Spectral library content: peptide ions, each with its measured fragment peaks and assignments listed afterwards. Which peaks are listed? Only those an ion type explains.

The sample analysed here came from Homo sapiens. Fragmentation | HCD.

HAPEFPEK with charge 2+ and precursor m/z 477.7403
110.0724;41 <Imm-H>
120.0819;3 <Imm-F>
129.1033;14 <y1-H2O+>
130.0872;8 <y1-NH3+>
147.1138;16 <y1+>
169.0989;1 <internal AP>
181.1097;42 <a2+>
199.1089;3 <internal PE-CO>
209.1048;100 <b2+>
227.1042;14 <internal PE>
258.1466;3 <y2-H2O+>
276.1592;3 <y2+>
277.1219;1 <internal EF>
355.2011;2 <y3-H2O+>
373.2108;49 <y3+>
374.1740;13 <internal PEF>
435.2028;4 <b4+>
471.2273;2 <internal PEFP>
520.2805;25 <y4+>
582.2706;23 <b5+>
728.3682;3 <y6-H2O+>
746.3764;74 <y6+>
808.3618;6 <b7+>
817.4161;14 <y7+>
Probability: 0.99